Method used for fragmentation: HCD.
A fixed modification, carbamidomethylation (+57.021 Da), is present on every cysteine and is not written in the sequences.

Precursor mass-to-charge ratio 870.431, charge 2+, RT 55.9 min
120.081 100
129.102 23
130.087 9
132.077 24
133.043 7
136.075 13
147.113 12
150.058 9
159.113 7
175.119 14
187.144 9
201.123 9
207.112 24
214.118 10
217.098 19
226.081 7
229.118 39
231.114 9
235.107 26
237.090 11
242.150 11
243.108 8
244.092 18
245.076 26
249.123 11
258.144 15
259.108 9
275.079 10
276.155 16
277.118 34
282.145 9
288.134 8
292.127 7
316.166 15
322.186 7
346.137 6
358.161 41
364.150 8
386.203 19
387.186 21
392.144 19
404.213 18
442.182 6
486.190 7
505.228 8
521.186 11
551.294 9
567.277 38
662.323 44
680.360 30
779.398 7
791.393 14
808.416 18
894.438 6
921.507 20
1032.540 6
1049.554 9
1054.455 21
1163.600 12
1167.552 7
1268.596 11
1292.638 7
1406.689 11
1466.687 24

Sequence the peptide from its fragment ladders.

Charge 2+ and m/z 870.431 put the neutral mass of the precursor at 1738.847 Da.

y-ion ladder, read starting at the C-terminus, from H2O plus a proton (19.018):
y1 147.113: +128.095 = K
y2 276.155: +129.042 = E
y3 404.213: +128.058 = Q
y4 567.277: +163.064 = Y
y5 680.360: +113.083 = L/I
y6 808.416: +128.056 = Q
y7 921.507: +113.091 = L/I
y8 1049.554: +128.047 = Q
y9 1163.600: +114.046 = N
y10 1292.638: +129.038 = E
y11 1406.689: +114.051 = N
From the end of the y ladder to the whole peptide (MH+): 333.17 = possibly F + W (order not shown)

Together the steps give [333.17 Da]NENQLQLYQEK, with each open stretch written as its mass. L stands for leucine or isoleucine, which have the same mass.

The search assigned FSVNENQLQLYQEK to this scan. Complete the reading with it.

FSV weighs 333.169, for the gap of 333.17.
Calculated mass 1738.853 Da; observed 1738.847 Da.

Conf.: very high, 99%
Interpreted peaks: y1+ = 147.113 | y2+ = 276.155 | y3+ = 404.213 | y4+ = 567.277 | y5+ = 680.360 | y6+ = 808.416 | y7+ = 921.507 | y8+ = 1049.554 | y9+ = 1163.600 | y10+ = 1292.638 | y11+ = 1406.689 | b2+ = 235.107 | y1-H2O+ = 129.102 | y1-NH3+ = 130.087 | y2-H2O+ = 258.144 | y3-H2O+ = 386.203 | y3-NH3+ = 387.186 | y6-NH3+ = 791.393 | y8-NH3+ = 1032.540 | b2-H2O+ = 217.098 | b3-H2O+ = 316.166 | a2+ = 207.112 | int. VN = 214.118 | int. NE-H2O = 226.081 | int. QL = 242.150 | int. NQ = 243.108 | int. NE = 244.092 | int. YQ = 292.127 | int. NENQ = 486.190 | immonium F = 120.081 | immonium Y = 136.075